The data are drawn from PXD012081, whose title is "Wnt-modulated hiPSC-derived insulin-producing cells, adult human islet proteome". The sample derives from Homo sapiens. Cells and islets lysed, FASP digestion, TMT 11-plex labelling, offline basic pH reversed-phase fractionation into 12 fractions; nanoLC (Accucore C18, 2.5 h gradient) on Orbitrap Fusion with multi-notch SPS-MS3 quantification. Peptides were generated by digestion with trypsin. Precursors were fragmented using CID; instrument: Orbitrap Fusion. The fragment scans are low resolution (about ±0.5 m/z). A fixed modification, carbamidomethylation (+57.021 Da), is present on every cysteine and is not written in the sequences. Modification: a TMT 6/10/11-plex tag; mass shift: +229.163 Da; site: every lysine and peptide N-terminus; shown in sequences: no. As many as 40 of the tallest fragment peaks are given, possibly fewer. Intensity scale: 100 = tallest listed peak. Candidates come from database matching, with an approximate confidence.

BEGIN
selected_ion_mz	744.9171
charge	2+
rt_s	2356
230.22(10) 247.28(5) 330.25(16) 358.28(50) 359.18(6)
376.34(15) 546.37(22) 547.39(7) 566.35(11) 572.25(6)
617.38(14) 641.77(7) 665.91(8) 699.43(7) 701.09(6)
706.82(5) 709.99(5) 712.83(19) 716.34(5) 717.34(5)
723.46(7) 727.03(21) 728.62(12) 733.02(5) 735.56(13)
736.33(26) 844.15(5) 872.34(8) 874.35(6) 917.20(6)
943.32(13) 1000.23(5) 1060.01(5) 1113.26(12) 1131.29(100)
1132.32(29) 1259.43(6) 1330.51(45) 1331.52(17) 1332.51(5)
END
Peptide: QPCEQAGLK
Conf.: 99%
Theoretical neutral mass: 1487.8172 Da; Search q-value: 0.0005; Organism: Homo sapiens
Matched peaks: a1 = 330.25, b1 or y1-H2O = 358.28, y1 = 376.34, y3 = 546.37, y3 isotope = 547.39, y8²⁺ = 566.35, y4 = 617.38, a4 = 716.34, p-H2O²⁺ = 735.56, b5 = 872.34, y6 = 874.35, b6 = 943.32, b7 = 1000.23, b8 = 1113.26, y8 = 1131.29, y8 isotope = 1132.32